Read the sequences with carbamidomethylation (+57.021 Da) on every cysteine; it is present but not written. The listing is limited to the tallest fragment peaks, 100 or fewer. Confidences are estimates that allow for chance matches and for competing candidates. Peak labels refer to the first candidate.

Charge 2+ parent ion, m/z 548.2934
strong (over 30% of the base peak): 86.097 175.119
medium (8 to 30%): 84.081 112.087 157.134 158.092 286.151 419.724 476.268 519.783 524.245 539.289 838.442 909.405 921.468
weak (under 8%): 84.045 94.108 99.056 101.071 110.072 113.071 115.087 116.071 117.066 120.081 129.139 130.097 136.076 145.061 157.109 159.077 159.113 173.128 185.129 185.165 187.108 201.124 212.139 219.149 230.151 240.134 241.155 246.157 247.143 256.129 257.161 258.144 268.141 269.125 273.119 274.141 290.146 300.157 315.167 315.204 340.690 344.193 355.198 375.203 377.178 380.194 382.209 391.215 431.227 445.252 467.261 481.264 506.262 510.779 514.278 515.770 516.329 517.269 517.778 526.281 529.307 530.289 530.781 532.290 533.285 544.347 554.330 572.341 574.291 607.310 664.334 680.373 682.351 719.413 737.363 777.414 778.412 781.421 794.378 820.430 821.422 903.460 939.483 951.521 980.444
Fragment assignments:
* 175.12 = y1 +R
* 290.15 = y2 +D
* 377.18 = y3 +S
* 524.25 = y4 +F
* 680.37 = y5 +K(+28.03)
* 340.69 = y5^2
* 781.42 = y6 +T
* 391.22 = y6^2
* 838.44 = y7 +G
* 419.72 = y7^2
* 951.52 = y8 +I
* 476.27 = y8^2
* 519.78 = y9^2 +S
* 145.06 = b2 +GS
* 258.14 = b3 +I
* 315.17 = b4 +G
* 572.34 = b6 +TK(+28.03)
* 719.41 = b7 +F
* 921.47 = b9 +SD
* 157.11 = y1-18
* 158.09 = y1-17
* 273.12 = y2-17
* 382.21 = y6-18^2
* 820.43 = y7-18
* 821.42 = y7-17
* 467.26 = y8-18^2
* 510.78 = y9-18^2
* 240.13 = b3-18
* 554.33 = b6-18
* 903.46 = b9-18
* 117.07 = a2
* 230.15 = a3
* 544.35 = a6
* 539.29 = parent-18^2
* 159.08 = GT internal
* 173.13 = SI-28 internal
* 201.12 = SI internal
* 315.20 = GTK(+28.03) internal
* 506.26 = K(+28.03)FSD internal
* 86.10 = imm. L/I
* 112.09 = imm. R-17
* 120.08 = imm. F
First choice: GSIGTK(+28.03)FSDR, probability 0.90
Formula: C47H78N14O16
Calculated monoisotopic mass: 1094.5720 Da
Intensity explained: 69%
Species: Mus musculus
Precursor neutral mass: 1094.572 Da
Residues whose order the peaks leave open: none

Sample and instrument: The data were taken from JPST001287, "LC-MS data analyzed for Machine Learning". The sample comes from Mus musculus. Liver homogenized in phase-transfer surfactant, reduced (TCEP), alkylated (iodoacetamide), digested with trypsin and Lys-C, StageTip C18 desalted; optional light/heavy dimethyl labelling; nanoLC (EASY-nLC 1000, C18) with Q Exactive MS/MS. Recorded for this sample: strain: C57BL/6; material: liver; health: healthy adult male; extract: tryptic and Lys-C peptides; mix: light and heavy dimethyl-labelled liver digest 1:1. Protease for the digest: trypsin. Instrument: Q Exactive.